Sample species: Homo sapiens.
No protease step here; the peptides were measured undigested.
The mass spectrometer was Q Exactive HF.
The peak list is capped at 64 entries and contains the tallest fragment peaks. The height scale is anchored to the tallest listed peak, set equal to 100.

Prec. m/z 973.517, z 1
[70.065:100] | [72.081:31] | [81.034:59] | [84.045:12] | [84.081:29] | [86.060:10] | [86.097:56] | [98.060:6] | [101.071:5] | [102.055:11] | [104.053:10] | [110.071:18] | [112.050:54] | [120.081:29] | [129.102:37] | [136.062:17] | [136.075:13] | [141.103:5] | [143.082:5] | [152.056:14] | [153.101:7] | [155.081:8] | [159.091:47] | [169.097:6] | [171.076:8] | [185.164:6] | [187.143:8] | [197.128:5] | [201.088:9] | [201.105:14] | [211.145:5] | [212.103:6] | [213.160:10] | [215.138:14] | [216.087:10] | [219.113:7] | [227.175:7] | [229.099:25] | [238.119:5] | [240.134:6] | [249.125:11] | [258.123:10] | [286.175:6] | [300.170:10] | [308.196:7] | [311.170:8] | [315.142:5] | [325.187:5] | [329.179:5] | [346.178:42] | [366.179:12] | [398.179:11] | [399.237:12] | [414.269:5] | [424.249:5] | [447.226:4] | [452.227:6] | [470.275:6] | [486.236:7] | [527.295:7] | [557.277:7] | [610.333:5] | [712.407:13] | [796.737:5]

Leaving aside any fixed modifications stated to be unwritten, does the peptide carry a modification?
No reportable modification.

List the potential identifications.
VLWAGTPMV (near certain)

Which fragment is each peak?
y2 249.125; y3 346.178; y4 447.226; b2 213.160; b3 399.237; b4 470.275; b5 527.295; y5-H2O 486.236; y6-H2O 557.277; b6-H2O 610.333; a2 185.164; internal WAG 315.142; imm(P) 70.065; imm(V) 72.081; imm(L/I) 86.097; imm(M) 104.053; imm(W) 159.091

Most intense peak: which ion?
That peak, m/z 70.065, is imm(P): the immonium ion of proline.

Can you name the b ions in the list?
b2, b3, b4 and b5.

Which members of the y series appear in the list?
y2, y3 and y4.